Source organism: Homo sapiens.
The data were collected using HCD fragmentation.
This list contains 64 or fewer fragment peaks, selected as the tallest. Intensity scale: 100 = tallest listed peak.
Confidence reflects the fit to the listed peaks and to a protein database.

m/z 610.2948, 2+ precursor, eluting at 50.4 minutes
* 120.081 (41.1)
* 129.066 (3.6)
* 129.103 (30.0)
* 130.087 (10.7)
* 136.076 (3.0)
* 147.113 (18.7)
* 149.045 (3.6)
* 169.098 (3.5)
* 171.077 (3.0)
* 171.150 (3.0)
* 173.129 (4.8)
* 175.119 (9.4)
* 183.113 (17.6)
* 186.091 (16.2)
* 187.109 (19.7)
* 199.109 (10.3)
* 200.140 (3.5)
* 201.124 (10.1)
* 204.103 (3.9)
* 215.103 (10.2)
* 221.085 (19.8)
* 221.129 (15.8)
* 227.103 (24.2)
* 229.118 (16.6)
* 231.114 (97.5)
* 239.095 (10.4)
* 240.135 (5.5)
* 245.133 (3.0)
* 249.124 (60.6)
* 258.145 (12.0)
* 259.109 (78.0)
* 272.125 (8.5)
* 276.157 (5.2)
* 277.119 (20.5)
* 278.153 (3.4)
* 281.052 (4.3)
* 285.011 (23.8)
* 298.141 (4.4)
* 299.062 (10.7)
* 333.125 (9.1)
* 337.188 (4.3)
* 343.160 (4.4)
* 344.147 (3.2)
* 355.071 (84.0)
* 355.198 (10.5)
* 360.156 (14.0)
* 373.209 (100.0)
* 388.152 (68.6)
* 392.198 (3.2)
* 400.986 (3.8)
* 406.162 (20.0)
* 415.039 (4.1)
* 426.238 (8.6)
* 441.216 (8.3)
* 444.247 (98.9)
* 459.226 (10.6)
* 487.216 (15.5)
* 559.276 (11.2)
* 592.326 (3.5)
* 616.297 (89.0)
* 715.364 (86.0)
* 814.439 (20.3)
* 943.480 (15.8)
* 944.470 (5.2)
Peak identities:
147.11 → y(1)
276.16 → y(2)
373.21 → y(3)
444.25 → y(4)
559.28 → y(5)
616.30 → y(6)
715.36 → y(7)
814.44 → y(8)
943.48 → y(9)
277.12 → b(2)
406.16 → b(3)
129.10 → y(1)-18
130.09 → y(1)-17
258.15 → y(2)-18
355.20 → y(3)-18
426.24 → y(4)-18
259.11 → b(2)-18
388.15 → b(3)-18
487.22 → b(4)-18
249.12 → a(2)
169.10 → internal-AP
199.11 → internal-PE-28
201.12 → internal-EV-28
227.10 → internal-PE
229.12 → internal-EV
272.13 → internal-VGD
298.14 → internal-APE
343.16 → internal-VGDA
120.08 → imm(F)
Proposed peptide: EFEVVGDAPEK - 0.99
Theoretical neutral mass: 1218.5768 Da
Intensity explained: 67%
Bond coverage: 9 of 10
Protein's organism: Homo sapiens
Precursor neutral mass: 1218.575 Da
Order not fixed by the main ion series: E1-F2